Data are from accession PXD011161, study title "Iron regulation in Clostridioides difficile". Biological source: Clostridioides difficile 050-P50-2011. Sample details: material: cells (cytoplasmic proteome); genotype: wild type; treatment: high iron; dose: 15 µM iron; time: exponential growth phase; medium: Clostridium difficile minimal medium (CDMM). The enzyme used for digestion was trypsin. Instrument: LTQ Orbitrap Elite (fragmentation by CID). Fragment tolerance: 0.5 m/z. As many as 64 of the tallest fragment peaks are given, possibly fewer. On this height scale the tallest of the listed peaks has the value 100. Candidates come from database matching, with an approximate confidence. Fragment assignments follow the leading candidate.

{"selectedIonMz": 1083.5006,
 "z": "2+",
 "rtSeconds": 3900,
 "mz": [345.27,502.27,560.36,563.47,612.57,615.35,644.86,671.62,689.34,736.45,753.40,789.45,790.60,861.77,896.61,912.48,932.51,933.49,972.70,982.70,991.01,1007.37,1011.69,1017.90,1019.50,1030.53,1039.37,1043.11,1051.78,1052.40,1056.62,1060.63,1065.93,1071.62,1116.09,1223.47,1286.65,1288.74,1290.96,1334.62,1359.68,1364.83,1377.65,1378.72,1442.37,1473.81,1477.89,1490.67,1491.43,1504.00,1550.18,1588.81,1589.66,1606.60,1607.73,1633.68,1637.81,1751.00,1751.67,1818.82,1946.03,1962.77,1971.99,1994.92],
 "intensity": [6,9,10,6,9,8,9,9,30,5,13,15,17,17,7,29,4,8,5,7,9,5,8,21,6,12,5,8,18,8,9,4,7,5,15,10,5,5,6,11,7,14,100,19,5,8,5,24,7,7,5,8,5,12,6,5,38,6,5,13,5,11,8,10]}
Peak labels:
* 560.36 = y6+
* 689.34 = y7+ +E
* 932.51 = y10+ +AGD
* 1019.50 = y11+ +S
* 1223.47 = y13+ +GF
* 612.57 = y13++
* 1377.65 = y15+ +PG
* 1490.67 = y16+ +L
* 1637.81 = y17+ +M[Oxidation]
* 1751.00 = y18+ +I
* 789.45 = b7+
* 1477.89 = b15+
* 1606.60 = b16+ +E
* 1818.82 = b18+ +PD
* 1962.77 = b20+ +GS
* 1359.68 = y15-H2O+
* 1473.81 = y16-NH3+
* 982.70 = b10-H2O+
* 1288.74 = b13-NH3+
* 1588.81 = b16-H2O+
* 1946.03 = b20-NH3+
* 972.70 = a10+
* 1334.62 = a14+
* 1378.72 = y15+ isotope
* 1607.73 = b16+ isotope
Top candidate: SSQIIM[Oxidation]LPGGFSAGDEPDGSGK (confidence 99%)
Calculated monoisotopic mass: 2164.9947 Da; Precursor mass error: -3.7 ppm; Matched intensity: 51%; Bonds covered: 11 of 21; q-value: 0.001; Neutral mass: 2164.987 Da